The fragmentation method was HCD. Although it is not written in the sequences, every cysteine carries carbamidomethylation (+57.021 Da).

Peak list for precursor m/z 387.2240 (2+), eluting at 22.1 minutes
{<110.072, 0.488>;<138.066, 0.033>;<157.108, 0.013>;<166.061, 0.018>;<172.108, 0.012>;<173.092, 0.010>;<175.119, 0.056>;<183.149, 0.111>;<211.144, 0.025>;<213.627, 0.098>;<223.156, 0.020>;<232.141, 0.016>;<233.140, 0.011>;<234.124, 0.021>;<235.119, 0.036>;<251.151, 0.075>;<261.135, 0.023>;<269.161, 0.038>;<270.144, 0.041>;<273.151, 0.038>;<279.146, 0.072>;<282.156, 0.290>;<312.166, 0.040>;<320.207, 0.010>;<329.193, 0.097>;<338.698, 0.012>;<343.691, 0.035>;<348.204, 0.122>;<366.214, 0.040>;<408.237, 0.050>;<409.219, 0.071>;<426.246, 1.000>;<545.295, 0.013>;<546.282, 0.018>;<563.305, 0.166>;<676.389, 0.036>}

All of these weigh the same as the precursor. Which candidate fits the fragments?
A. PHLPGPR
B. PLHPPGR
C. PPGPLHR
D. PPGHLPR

B

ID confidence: 99%
Annotation: 110.072 [immonium H]; 157.108 [y1-H2O]; 175.119 [y1]; 183.149 [a2]; 211.144 [b2]; 213.627 [y4²⁺]; 223.156 [int LH-CO]; 232.141 [y2]; 235.119 [int HP]; 251.151 [int LH]; 282.156 [y5²⁺]; 312.166 [y3-NH3]; 320.207 [a3]; 329.193 [y3]; 338.698 [y6²⁺]; 348.204 [b3]; 408.237 [y4-H2O]; 409.219 [y4-NH3]; 426.246 [y4]; 546.282 [y5-NH3]; 563.305 [y5]; 676.389 [y6]